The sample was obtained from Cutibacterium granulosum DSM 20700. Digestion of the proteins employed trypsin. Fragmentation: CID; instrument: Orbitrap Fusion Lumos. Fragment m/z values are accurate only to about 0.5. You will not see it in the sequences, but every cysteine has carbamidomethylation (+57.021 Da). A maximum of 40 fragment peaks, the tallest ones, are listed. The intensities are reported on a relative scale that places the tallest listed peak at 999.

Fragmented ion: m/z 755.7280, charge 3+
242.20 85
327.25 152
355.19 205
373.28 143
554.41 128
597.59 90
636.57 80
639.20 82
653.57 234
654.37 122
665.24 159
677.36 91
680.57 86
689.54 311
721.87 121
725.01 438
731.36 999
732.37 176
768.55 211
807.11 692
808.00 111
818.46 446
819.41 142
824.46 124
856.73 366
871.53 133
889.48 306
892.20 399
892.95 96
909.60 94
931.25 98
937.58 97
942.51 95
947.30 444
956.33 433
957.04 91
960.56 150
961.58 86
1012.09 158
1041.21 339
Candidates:
#1 LAGLQAVGLIGEIVHDDGTCAR | 90%
Modifications: only the fixed ones | Calculated mass: 2264.1583 Da | Error: +1.7 ppm | Explained intensity: 38% | Protein match: GTP cyclohydrolase-2 (ribA, U1GDF0) | Organism: Cutibacterium granulosum | Neutral mass: 2264.162 Da | Residues the ladder does not order: L1-A2, G8-L9, G11-R22
Ions assigned: y15++ 807.11; y18++ 956.33; y17++ 892.20; y16++ 856.73; y20++ 1041.21; b7 653.57; b4 355.19; y12++ 665.24; a4 or b7++ 327.25; b6 554.41; y13++ 721.87; b3 242.20